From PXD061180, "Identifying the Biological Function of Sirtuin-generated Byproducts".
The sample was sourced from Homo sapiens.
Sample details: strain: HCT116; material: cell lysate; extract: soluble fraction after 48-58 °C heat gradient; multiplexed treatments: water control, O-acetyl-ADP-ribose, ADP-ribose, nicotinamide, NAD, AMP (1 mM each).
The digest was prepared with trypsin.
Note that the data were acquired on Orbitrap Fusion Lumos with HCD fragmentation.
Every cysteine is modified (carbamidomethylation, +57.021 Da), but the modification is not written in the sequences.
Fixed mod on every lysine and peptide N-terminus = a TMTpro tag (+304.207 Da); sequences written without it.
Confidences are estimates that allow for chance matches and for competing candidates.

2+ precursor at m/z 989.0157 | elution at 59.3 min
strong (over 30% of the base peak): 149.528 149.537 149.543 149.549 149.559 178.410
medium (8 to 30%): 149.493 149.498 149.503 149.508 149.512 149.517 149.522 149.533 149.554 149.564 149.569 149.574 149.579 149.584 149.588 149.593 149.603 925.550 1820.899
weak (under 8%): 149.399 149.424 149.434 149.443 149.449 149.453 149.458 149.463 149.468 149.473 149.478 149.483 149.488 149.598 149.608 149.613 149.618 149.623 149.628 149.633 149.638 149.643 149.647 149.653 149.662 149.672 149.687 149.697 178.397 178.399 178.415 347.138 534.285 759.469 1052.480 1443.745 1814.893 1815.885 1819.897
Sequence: unassigned
Precursor neutral mass: 1976.017 Da